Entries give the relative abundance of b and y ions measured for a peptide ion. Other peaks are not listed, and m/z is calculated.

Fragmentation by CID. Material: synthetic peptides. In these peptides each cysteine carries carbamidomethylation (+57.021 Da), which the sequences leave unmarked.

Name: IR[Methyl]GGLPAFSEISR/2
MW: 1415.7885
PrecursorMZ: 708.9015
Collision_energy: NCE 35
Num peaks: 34
262.151 6 y(2)
284.208 9 b(2)
304.698 3 b(6)^2
340.216 6 b(7)^2
341.230 3 b(3)
369.693 4 y(6)^2
375.235 43 y(3)
398.251 5 b(4)
405.211 3 y(7)^2
413.750 6 b(8)^2
453.738 5 y(8)^2
457.266 13 b(9)^2
504.278 13 y(4)
510.280 8 y(9)^2
511.335 16 b(5)
521.788 9 b(10)^2
567.301 7 y(11)^2
578.330 32 b(11)^2
591.310 19 y(5)
608.388 17 b(6)
621.846 13 b(12)^2
652.359 63 y(12)^2
679.425 61 b(7)
738.378 6 y(6)
809.415 10 y(7)
826.493 23 b(8)
906.468 97 y(8)
913.525 11 b(9)
1019.552 9 y(9)
1042.568 87 b(10)
1076.573 16 y(10)
1133.595 100 y(11)
1155.652 27 b(11)
1242.684 24 b(12)

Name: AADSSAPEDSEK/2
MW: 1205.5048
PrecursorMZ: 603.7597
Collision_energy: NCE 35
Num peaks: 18
258.108 8 b(3)
345.140 9 b(4)
363.187 4 y(3)
432.173 9 b(5)
475.209 2 y(9)^2
478.214 5 y(4)
503.210 32 b(6)
532.723 6 y(10)^2
568.241 4 y(11)^2
704.310 100 y(6)
729.305 2 b(8)
775.347 40 y(7)
844.332 4 b(9)
862.379 28 y(8)
931.364 2 b(10)
949.411 10 y(9)
1060.406 3 b(11)
1064.438 12 y(10)

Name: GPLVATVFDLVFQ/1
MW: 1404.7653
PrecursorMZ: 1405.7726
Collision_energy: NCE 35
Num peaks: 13
438.271 2 b(5)
539.319 2 b(6)
638.387 6 b(7)
768.393 3 y(6)
785.456 8 b(8)
867.461 2 y(7)
900.483 11 b(9)
968.509 3 y(8)
1013.567 32 b(10)
1039.546 2 y(9)
1112.635 100 b(11)
1259.703 54 b(12)
1348.751 2 y(12)

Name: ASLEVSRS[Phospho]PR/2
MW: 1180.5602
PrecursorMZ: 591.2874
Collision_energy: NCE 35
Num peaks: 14
175.119 5 y(1)
272.160 100 b(3)
341.655 2 y(5)^2
391.189 2 y(6)^2
401.203 3 b(4)
439.170 4 y(3)
455.705 4 b(8)^2
500.271 2 b(5)
512.253 8 y(8)^2
555.769 2 y(9)^2
682.303 8 y(5)
743.405 6 b(7)
781.372 6 y(6)
910.403 39 b(8)

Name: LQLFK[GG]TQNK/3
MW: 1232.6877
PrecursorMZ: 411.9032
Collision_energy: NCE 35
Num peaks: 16
131.081 3 y(2)^2
147.113 1 y(1)
242.150 29 b(2)
261.156 8 y(2)
355.234 13 b(3)
366.704 25 y(5)^2
372.724 8 b(5)^2
389.214 8 y(3)
423.248 2 b(6)^2
440.238 26 y(6)^2
490.262 23 y(4)
496.780 100 y(7)^2
502.302 10 b(4)
544.298 3 b(8)^2
560.809 20 y(8)^2
732.400 4 y(5)

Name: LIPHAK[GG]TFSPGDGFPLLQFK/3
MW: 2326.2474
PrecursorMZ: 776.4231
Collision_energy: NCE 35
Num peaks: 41
294.181 4 y(2)
373.234 7 y(6)^2
422.240 4 y(3)
446.768 2 y(7)^2
461.287 2 b(4)
475.279 4 y(8)^2
511.793 2 b(8)^2
532.324 4 b(5)
532.792 2 y(9)^2
535.324 4 y(4)
555.309 7 b(9)^2
561.303 4 y(10)^2
603.835 2 b(10)^2
609.830 100 y(11)^2
632.346 4 b(11)^2
648.408 5 y(5)
653.346 22 y(12)^2
689.859 15 b(12)^2
718.370 5 b(13)^2
726.880 5 y(13)^2
745.461 82 y(6)
791.904 13 b(14)^2
840.431 7 b(15)^2
875.510 4 b(7)
892.529 7 y(7)
896.973 5 b(16)^2
898.473 9 y(15)^2
933.991 5 y(16)^2
949.551 20 y(8)
953.515 5 b(17)^2
1002.521 4 y(17)^2
1017.544 5 b(18)^2
1022.578 11 b(8)
1051.047 44 y(18)^2
1064.578 7 y(9)
1091.078 2 b(19)^2
1107.589 2 y(19)^2
1109.610 20 b(9)
1121.599 9 y(10)
1218.652 16 y(11)
1305.684 4 y(12)

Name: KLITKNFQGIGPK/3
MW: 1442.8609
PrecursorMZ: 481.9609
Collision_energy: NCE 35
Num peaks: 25
147.113 1 y(1)
242.186 3 b(2)
244.166 3 y(2)
300.179 1 y(6)^2
301.187 6 y(3)
355.270 4 b(3)
373.713 3 y(7)^2
414.271 4 y(4)
423.266 3 b(7)^2
430.735 5 y(8)^2
456.318 5 b(4)
471.293 14 y(5)
494.782 6 y(9)^2
515.806 1 b(9)^2
545.306 23 y(10)^2
572.348 3 b(10)^2
584.413 14 b(5)
599.351 19 y(6)
600.859 9 b(11)^2
601.848 74 y(11)^2
649.385 14 b(12)^2
658.390 100 y(12)^2
746.420 9 y(7)
860.462 10 y(8)
1089.605 1 y(10)

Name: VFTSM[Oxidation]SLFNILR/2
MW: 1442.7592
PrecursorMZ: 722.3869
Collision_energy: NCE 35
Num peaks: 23
247.144 8 b(2)
288.203 19 y(2)
348.192 11 b(3)
401.287 16 y(3)
435.224 5 b(4)
505.279 10 y(8)^2
515.330 36 y(4)
548.795 11 y(9)^2
582.259 14 b(5)
599.318 100 y(10)^2
662.398 56 y(5)
669.291 11 b(6)
672.853 25 y(11)^2
775.482 24 y(6)
782.375 14 b(7)
862.515 65 y(7)
929.444 14 b(8)
1009.550 22 y(8)
1043.487 8 b(9)
1096.582 32 y(9)
1156.571 16 b(10)
1197.630 32 y(10)
1269.655 14 b(11)

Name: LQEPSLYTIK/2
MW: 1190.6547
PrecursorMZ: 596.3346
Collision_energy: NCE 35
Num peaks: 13
242.150 33 b(2)
361.245 4 y(3)
371.193 32 b(3)
411.242 2 y(7)^2
524.308 5 y(4)
539.793 8 y(9)^2
668.361 2 b(6)
724.424 2 y(6)
821.477 89 y(7)
831.425 2 b(7)
932.472 5 b(8)
950.519 100 y(8)
1045.556 2 b(9)